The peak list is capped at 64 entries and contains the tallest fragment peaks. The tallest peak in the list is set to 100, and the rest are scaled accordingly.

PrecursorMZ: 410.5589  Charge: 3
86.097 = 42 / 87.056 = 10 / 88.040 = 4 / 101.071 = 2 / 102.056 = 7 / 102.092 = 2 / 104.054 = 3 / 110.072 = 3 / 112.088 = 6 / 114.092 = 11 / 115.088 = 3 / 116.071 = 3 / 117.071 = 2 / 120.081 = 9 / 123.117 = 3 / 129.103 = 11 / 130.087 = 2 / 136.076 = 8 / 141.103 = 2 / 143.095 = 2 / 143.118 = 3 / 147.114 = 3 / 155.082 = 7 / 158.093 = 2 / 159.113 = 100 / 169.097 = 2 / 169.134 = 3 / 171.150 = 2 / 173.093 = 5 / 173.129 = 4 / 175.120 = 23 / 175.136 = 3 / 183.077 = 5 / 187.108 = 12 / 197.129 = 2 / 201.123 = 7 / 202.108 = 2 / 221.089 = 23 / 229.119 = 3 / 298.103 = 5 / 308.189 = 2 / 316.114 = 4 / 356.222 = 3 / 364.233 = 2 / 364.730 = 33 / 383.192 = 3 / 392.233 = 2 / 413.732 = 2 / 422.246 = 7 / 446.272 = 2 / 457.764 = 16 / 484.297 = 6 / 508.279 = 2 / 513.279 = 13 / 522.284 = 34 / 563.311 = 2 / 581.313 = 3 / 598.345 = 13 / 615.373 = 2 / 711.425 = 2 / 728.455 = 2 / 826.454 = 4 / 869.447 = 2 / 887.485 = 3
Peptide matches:
1. SVEADINGLRR (prob. 0.99)
Modified residues: none; Chemical formula: C50H88N18O18; Calculated mass: 1228.6524 Da; Error: +2.0 ppm; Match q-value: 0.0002; Observed mass: 1228.655 Da
Peak identities: 86.10 = imm. L/I, 87.06 = imm. N, 88.04 = imm. D, 102.06 = imm. E, 112.09 = imm. R-NH3, 158.09 = y1-NH3, 159.11 = a2, 169.10 = b2-H2O, 175.12 = y1, 187.11 = b2, 201.12 = int(VE-CO), 229.12 = int(VE), 298.10 = int(EAD-H2O), 308.19 = y5++, 316.11 = int(EAD), 356.22 = y6-NH3++, 364.73 = y6++, 413.73 = y7-NH3++, 422.25 = y7++, 457.76 = y8++, 484.30 = y4-NH3, 513.28 = y9-H2O++, 522.28 = y9++, 563.31 = y10-NH3++, 598.35 = y5-NH3, 615.37 = y5, 711.43 = y6-NH3, 728.46 = y6, 826.45 = y7-NH3

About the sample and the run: Derived from Toxoplasma gondii RH. Sample details: strain: RH TIR1; material: tachyzoites grown in human foreskin fibroblasts; genotype: VMP1 auxin-inducible degron, HA-tagged; treatment: no auxin (IAA); time: 48 h post-infection; extract: anti-HA immunoprecipitate. Proteins were subjected to digestion with trypsin. Spectra were acquired by HCD fragmentation; the instrument was Q Exactive HF.